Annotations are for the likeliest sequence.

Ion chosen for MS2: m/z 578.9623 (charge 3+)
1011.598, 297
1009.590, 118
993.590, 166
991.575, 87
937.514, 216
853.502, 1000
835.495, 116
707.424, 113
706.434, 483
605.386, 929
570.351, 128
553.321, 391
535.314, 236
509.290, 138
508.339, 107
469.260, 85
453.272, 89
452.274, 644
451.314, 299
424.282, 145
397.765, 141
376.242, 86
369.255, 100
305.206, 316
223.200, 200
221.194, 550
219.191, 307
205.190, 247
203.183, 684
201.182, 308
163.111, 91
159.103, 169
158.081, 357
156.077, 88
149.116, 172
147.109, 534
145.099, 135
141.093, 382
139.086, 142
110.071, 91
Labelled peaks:
ion	m/z
y1	451.31
immonium H	110.07
First choice: HQNFDQELSANK(+304.21)
Est. probability: 40%
Other candidates: (+304.21)-ALM(+15.99)RSSSAQFC(+57.02)R as its M+1 isotope 5%
Another sequence also explains some of the peaks.
Observed mass: 1733.865 Da

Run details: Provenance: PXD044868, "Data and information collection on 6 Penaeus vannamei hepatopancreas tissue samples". Sample source (organism): Penaeus vannamei. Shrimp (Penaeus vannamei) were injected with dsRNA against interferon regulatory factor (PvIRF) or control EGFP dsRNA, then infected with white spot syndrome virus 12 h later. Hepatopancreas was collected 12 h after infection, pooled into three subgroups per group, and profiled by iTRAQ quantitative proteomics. Conditions of this sample: material: hepatopancreas; treatment: white spot syndrome virus infection; time: 12 h post infection. Proteins were proteolysed with trypsin. Spectra from Q Exactive HF.